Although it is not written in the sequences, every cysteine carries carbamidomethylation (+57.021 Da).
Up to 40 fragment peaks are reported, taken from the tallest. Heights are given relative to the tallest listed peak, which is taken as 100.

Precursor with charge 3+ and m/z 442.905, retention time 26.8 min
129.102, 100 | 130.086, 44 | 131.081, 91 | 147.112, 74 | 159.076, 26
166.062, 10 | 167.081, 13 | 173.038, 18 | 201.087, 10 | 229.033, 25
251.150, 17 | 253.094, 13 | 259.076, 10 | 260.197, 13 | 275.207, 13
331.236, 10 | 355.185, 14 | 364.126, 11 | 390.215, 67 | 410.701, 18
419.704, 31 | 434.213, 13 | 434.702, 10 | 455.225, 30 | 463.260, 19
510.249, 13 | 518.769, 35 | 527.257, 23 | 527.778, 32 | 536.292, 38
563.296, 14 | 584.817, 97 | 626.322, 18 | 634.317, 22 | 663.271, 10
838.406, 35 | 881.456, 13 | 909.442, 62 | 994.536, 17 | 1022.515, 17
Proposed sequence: SAPERPSAAEAIK (very high)
Calculated monoisotopic mass: 1325.6939 Da | Explained intensity: 54% | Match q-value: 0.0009 | Precursor neutral mass: 1325.693 Da | Order not shown by the fragments: S1-A2, E4-A9
Ion assignments: 129.102 -> y1-18; 130.086 -> y1-17; 131.081 -> a2; 147.112 -> y1; 159.076 -> b2; 260.197 -> y2; 331.236 -> y3; 390.215 -> y11(3+); 434.213 -> b9(2+); 463.260 -> y9-17(2+); 527.778 -> y10-17(2+); 536.292 -> y10(2+); 584.817 -> y11(2+)

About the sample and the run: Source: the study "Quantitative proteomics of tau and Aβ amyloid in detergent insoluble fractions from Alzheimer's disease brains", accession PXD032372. The sample originates from Homo sapiens. Experimental condition: material: frontal cortex; clinical group: Alzheimer's disease. The protease here was trypsin. The peptide ions were fragmented by HCD; the mass spectrometer was Orbitrap Eclipse.